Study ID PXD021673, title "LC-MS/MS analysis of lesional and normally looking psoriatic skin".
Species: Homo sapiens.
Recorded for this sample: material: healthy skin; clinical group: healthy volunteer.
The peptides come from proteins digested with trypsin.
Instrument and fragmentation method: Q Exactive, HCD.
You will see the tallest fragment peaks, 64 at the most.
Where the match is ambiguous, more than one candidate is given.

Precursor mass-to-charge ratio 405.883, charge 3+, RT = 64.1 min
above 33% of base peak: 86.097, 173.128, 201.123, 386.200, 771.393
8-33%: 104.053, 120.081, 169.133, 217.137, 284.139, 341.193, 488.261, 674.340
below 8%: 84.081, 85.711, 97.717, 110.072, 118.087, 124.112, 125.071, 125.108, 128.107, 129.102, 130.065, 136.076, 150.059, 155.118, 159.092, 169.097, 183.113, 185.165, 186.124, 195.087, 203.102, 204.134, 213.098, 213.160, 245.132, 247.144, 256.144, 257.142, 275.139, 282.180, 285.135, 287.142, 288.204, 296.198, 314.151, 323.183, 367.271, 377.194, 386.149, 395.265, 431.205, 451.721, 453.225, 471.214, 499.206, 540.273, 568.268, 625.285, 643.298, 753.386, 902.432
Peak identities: 204.134 [y2], 341.193 [y3], 488.261 [y4], 674.340 [y5], 771.393 [y6], 386.200 [y6(2+)], 902.432 [y7], 451.721 [y7(2+)], 201.123 [b2], 129.102 [y1-H2O], 186.124 [y2-H2O], 323.183 [y3-H2O], 183.113 [b2-H2O], 296.198 [b3-H2O], 173.128 [a2], 195.087 [internal-HG], 217.137 [internal-LM-CO], 245.132 [internal-LM], 256.144 [internal-PW-CO], 284.139 [internal-PW], 285.135 [internal-FH], 431.205 [internal-PWF], 471.214 [internal-WFH], 568.268 [internal-PWFH], 625.285 [internal-PWFHG], 84.081 [Imm-K-NH3], 86.097 [Imm-L/I], 104.053 [Imm-M], 110.072 [Imm-H], 120.081 [Imm-F], 159.092 [Imm-W]
Peptide: LSLMPWFHGK
Confidence in the match: 99%
Competing matches: none found
Elemental formula: C59H86N14O12S | Intensity explained: 80% | Backbone bonds with an ion: 7 of 9 | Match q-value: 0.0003 | Observed mass: 1214.627 Da